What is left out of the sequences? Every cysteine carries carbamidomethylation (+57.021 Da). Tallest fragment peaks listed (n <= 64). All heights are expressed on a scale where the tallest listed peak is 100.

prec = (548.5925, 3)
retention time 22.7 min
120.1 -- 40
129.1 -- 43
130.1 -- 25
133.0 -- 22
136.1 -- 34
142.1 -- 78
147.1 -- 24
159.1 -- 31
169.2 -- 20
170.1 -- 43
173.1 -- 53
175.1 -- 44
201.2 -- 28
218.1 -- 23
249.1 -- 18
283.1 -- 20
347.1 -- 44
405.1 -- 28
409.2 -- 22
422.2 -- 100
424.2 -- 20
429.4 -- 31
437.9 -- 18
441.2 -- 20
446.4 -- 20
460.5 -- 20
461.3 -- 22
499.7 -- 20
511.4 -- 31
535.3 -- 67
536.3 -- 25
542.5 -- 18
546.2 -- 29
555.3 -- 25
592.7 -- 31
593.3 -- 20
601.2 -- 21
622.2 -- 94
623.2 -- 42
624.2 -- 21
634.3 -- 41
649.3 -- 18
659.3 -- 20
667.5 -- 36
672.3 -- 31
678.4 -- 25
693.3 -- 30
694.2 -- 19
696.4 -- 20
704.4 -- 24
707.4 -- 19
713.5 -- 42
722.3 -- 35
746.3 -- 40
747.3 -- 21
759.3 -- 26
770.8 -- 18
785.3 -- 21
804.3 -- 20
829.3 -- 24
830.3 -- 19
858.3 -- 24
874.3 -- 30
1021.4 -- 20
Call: CGEIYFQSLHSFR - 0.99
Mods: only the fixed ones
Chemical formula: C74H106N20O21S
Theoretical neutral mass: 1642.7562 Da
Mass error: -0.3 ppm
Observed mass: 1642.756 Da
Residues whose order the peaks leave open: C1-G2, S11-F12
Peaks accounted for: y_1 at 175.1, y_3 at 409.2, y_4 at 546.2, y_5 at 659.3, y_6 at 746.3, y_7 at 874.3, y_7++ at 437.9, y_8 at 1021.4, y_8++ at 511.4, y_9++ at 592.7, y_10++ at 649.3, b_2 at 218.1, b_3 at 347.1, a_1 at 133.0, imm F at 120.1, imm Y at 136.1, y_6 M+1 at 747.3

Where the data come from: Species listed for the study: Drosophila melanogaster and Homo sapiens. Recorded for this sample: strain: S2. Digestion was done with trypsin. The instrument used was Orbitrap Fusion. Expect fragment mass errors of up to 0.5 m/z.